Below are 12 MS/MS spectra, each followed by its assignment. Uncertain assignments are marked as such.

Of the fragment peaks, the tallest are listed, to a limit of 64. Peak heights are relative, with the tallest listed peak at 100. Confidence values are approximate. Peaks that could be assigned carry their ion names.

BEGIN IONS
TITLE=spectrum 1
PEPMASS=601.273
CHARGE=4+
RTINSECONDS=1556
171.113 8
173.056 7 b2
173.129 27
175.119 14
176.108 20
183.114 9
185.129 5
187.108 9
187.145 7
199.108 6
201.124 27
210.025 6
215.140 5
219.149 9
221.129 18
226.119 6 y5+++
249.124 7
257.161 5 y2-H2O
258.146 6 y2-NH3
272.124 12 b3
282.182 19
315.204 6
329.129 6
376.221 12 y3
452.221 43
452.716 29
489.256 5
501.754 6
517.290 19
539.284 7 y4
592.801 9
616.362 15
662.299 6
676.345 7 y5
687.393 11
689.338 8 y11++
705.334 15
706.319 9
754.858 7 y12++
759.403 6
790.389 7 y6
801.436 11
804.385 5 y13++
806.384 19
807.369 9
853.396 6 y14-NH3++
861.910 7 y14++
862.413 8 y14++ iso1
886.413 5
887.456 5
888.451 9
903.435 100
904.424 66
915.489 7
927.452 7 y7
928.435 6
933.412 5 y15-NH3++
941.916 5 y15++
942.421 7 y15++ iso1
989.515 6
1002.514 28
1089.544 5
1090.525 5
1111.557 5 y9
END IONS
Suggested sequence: GDVFTC(+57.02)S(+27.99)VMHEALHNHYTQK
Probability correct: 35%

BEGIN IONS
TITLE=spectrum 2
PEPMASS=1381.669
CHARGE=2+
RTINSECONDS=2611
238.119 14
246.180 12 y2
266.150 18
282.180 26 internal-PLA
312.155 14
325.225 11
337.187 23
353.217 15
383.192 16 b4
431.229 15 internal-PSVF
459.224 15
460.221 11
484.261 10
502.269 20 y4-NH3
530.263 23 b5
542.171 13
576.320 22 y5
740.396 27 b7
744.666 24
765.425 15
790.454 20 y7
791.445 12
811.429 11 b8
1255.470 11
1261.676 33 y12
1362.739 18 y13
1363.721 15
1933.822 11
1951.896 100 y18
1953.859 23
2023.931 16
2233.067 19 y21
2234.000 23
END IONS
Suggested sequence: (+27.99)-APSVFPLAPC(+57.02)C(+57.02)GDTPSSTVTLGC(+57.02)LVK
Probability correct: 25%
Close rivals: APS(+27.99)VFPLAPC(+57.02)C(+57.02)GDTPSSTVTLGC(+57.02)LVK (confidence 10%)

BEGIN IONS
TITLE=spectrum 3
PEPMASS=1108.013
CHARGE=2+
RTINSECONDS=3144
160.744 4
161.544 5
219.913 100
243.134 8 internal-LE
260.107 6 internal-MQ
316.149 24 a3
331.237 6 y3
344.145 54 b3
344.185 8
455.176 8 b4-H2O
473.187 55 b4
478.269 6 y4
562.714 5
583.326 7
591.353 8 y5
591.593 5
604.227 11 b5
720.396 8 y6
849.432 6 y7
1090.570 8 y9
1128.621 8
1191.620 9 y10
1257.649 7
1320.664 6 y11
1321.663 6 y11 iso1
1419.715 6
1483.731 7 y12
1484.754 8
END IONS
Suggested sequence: (+27.99)-SDLEMQYETLQEELM(+15.99)ALK
Probability correct: 80%
Close rivals: S(+27.99)DLEMQYETLQEELM(+15.99)ALK (confidence 10%)

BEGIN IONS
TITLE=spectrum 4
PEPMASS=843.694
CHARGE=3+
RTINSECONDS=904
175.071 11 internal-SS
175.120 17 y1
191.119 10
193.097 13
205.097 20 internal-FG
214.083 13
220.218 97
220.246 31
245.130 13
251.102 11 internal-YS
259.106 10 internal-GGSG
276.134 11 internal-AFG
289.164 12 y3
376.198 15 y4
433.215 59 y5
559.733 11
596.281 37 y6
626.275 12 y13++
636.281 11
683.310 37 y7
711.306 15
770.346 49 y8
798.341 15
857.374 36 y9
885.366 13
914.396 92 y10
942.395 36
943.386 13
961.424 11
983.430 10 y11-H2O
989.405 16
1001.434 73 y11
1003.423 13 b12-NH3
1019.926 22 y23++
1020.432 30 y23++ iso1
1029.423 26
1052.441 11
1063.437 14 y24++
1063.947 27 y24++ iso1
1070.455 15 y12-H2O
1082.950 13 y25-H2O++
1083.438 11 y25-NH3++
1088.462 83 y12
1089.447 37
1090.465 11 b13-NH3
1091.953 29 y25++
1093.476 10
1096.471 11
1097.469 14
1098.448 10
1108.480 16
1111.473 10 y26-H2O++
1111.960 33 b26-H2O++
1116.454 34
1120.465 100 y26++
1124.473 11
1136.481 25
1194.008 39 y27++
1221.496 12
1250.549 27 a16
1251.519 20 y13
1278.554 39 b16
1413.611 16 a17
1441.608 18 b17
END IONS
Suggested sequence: AAFGGSGGRGS(+27.99)SSGGGYSSGSSSYGSGGR
Probability correct: 30%
Close rivals: AAFGGSGGRGSS(+27.99)SGGGYSSGSSSYGSGGR (confidence 30%); AAFGGSGGRGSSS(+27.99)GGGYSSGSSSYGSGGR (confidence 15%)

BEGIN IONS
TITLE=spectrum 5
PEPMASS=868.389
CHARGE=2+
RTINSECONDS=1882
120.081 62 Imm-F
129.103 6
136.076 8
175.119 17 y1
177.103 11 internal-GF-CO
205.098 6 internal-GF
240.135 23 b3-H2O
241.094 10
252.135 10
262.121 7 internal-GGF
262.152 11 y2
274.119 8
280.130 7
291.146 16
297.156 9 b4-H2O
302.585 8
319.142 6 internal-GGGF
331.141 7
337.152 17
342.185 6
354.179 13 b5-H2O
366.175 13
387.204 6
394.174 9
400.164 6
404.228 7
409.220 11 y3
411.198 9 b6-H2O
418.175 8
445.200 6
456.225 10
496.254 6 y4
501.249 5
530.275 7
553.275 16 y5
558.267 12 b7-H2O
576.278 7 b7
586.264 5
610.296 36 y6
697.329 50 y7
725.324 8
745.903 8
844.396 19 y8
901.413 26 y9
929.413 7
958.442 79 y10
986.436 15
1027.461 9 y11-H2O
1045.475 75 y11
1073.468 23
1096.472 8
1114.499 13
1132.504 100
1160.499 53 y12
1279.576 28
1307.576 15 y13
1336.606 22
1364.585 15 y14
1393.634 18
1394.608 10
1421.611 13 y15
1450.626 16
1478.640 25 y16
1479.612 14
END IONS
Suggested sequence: GSLGGGFS(+27.99)SGGFSGGSFSR
Probability correct: 80%
Close rivals: GSLGGGFSS(+27.99)GGFSGGSFSR (confidence 10%)

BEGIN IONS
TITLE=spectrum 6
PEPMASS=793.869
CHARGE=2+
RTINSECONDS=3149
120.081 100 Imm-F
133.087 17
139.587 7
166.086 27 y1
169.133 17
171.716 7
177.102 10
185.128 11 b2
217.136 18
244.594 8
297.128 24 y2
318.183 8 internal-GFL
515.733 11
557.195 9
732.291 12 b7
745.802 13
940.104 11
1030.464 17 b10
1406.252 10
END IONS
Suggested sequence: LADNC(+57.02)TGLQGFLMF
Probability correct: 90%

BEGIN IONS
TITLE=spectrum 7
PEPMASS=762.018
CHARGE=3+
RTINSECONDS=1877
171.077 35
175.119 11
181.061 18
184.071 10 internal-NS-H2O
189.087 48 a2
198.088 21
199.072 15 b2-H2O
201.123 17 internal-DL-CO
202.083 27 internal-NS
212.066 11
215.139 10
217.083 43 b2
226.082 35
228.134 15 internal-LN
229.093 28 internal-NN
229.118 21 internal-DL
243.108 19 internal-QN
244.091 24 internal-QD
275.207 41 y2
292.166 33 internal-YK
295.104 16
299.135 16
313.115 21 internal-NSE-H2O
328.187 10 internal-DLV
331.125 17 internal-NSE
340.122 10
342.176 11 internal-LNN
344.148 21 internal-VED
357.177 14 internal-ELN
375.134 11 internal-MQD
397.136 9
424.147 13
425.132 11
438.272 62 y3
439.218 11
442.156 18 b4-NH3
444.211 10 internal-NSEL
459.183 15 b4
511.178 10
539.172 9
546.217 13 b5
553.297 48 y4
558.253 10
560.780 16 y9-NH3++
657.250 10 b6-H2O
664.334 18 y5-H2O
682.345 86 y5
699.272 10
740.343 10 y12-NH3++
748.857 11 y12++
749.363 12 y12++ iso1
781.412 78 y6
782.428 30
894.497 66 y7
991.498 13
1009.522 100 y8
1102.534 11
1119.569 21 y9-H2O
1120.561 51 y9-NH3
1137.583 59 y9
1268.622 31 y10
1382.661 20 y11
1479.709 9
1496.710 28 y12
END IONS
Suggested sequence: (+27.99)-TSQNSELNNMQDLVEDYKK
Probability correct: 40%
Close rivals: TS(+27.99)QNSELNNMQDLVEDYKK (confidence 15%); T(+27.99)SQNSELNNMQDLVEDYKK (confidence 15%); TSQNS(+27.99)ELNNMQDLVEDYKK (confidence 5%)

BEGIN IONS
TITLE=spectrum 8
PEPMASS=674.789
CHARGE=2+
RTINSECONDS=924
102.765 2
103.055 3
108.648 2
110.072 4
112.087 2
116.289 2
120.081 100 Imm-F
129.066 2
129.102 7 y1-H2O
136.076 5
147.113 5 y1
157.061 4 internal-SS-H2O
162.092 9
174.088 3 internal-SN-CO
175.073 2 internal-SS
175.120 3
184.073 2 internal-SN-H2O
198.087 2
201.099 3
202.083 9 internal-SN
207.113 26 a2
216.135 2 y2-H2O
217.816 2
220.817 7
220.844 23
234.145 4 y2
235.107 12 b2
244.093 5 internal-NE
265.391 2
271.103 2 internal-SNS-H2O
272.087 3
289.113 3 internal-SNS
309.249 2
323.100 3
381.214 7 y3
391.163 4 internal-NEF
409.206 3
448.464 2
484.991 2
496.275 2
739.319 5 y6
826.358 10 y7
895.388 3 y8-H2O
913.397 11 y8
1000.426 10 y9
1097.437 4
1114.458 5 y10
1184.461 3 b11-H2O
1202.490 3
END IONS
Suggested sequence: FSNSSSS(+27.99)NEFSK
Probability correct: 80%
Close rivals: FSNSSS(+27.99)SNEFSK (confidence 5%)

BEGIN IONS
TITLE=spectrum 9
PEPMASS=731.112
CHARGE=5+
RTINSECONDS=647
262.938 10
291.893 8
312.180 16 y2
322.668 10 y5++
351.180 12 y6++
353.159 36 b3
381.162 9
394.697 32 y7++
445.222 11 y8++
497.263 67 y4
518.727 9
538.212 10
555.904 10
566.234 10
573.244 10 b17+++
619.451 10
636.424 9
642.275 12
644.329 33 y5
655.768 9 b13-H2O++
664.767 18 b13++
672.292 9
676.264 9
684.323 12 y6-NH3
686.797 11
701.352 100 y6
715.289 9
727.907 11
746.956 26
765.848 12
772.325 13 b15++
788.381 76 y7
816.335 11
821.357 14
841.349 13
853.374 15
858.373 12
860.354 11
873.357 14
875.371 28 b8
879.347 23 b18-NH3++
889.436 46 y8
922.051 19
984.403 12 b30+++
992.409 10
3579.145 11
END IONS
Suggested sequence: SHQSSYGQHGS(+27.99)GSSQSSGYGQHGSSSGQTSGFGQHR
Probability correct: 15%
Close rivals: SHQSSYGQHGSGS(+27.99)SQSSGYGQHGSSSGQTSGFGQHR (confidence 15%)

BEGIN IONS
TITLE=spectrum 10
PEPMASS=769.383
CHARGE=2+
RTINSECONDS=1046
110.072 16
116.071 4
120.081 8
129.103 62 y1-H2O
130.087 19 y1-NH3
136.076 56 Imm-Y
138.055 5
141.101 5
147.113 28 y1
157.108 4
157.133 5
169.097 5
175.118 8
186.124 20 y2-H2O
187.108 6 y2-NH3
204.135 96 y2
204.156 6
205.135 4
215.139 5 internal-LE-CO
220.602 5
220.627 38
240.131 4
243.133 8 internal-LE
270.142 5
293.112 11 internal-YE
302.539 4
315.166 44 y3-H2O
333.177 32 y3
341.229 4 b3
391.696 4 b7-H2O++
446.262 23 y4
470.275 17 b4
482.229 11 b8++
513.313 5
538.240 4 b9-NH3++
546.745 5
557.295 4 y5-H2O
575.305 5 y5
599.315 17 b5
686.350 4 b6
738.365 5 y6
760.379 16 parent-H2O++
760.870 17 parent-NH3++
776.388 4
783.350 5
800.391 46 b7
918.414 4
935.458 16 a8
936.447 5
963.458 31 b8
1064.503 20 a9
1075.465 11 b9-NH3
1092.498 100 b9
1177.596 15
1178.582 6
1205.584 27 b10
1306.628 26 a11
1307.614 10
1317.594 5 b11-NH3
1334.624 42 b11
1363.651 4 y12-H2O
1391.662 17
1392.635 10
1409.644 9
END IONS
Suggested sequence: RALEESNYELEGK
Probability correct: 99%

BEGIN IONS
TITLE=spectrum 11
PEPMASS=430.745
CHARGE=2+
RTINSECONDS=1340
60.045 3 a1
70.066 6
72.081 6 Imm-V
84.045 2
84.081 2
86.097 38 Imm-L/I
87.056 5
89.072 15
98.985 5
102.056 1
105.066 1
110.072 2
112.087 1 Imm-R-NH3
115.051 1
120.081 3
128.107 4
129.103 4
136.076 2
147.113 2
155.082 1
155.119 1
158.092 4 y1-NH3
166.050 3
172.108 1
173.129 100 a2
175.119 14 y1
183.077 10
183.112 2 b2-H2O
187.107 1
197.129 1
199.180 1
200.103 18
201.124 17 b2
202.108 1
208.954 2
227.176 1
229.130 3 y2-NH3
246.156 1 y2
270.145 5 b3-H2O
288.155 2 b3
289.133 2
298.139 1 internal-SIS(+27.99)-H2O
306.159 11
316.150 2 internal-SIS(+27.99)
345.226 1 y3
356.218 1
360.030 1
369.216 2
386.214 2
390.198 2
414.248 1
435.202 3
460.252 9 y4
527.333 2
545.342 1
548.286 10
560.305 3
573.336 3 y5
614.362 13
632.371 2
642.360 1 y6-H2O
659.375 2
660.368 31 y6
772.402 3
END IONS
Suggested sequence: SISIS(+27.99)VAR
Probability correct: 85%
Close rivals: SIS(+27.99)ISVAR (confidence 5%)

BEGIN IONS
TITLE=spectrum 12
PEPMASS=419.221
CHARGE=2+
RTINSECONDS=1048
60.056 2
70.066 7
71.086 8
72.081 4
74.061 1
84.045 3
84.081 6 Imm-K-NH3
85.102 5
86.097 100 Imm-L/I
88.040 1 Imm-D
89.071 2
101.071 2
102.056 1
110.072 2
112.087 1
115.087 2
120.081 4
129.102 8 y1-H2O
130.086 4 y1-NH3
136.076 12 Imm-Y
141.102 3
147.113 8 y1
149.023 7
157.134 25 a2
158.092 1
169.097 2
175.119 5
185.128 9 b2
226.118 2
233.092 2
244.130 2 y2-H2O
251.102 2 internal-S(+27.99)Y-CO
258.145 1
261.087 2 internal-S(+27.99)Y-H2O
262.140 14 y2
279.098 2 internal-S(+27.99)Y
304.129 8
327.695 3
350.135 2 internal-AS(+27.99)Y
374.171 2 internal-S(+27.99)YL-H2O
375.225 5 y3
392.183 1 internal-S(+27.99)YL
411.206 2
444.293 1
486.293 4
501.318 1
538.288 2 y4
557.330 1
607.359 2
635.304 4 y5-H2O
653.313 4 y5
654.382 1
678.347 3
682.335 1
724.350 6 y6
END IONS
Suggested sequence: LAS(+27.99)YLDK
Probability correct: 90%

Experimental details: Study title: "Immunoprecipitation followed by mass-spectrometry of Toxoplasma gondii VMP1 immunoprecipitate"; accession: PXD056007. Origin (species): Toxoplasma gondii RH. The sample: strain: RH TIR1; material: tachyzoites grown in human foreskin fibroblasts; genotype: parental (RHTIR1); treatment: no auxin (IAA); time: 48 h post-infection; extract: anti-HA immunoprecipitate. Proteins were cut into peptides with trypsin. The spectra come from Q Exactive HF, and fragmentation was by HCD.